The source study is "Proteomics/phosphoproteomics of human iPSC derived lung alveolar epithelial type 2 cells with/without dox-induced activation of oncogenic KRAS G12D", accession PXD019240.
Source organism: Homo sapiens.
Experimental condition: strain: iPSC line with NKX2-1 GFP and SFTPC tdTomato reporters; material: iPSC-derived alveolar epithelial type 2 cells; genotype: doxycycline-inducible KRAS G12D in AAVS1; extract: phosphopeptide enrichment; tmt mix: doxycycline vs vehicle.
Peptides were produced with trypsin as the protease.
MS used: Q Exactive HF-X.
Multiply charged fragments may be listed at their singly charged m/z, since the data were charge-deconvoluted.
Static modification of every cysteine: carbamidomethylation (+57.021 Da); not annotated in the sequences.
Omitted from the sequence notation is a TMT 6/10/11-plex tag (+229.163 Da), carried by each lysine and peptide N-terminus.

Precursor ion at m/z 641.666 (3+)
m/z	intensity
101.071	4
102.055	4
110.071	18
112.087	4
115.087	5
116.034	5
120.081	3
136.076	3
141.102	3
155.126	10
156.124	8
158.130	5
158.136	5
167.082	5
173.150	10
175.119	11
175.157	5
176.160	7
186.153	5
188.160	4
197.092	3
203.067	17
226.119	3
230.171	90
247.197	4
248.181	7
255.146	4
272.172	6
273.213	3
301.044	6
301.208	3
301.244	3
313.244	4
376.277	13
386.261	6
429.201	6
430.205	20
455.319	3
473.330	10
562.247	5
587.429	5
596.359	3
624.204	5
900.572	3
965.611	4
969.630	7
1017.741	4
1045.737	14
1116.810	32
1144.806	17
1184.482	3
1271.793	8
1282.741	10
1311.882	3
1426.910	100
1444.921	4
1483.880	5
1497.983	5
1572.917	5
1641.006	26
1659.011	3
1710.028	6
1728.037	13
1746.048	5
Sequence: KKTVPS[Phospho]DVDS[Phospho] (0.90)
Modifications: phosphorylation on S6 and phosphorylation on S10 | Formula: C69[13C]12H140N15[15N]3O30P2 | Explained intensity: 29% | Bond coverage: 4 of 9 | Source protein: Receptor expression-enhancing protein 4 (REEP4, Q9H6H4) | Species: Homo sapiens | Stretches of unproven order: K2-T3, P5-V8, D9-S10
Fragment matches:
203.067: y2-H3PO4
230.171: cleaved tag
301.044: y2
587.429: b1
1017.741: a3
1045.737: b3
1116.810: a4
1144.806: b4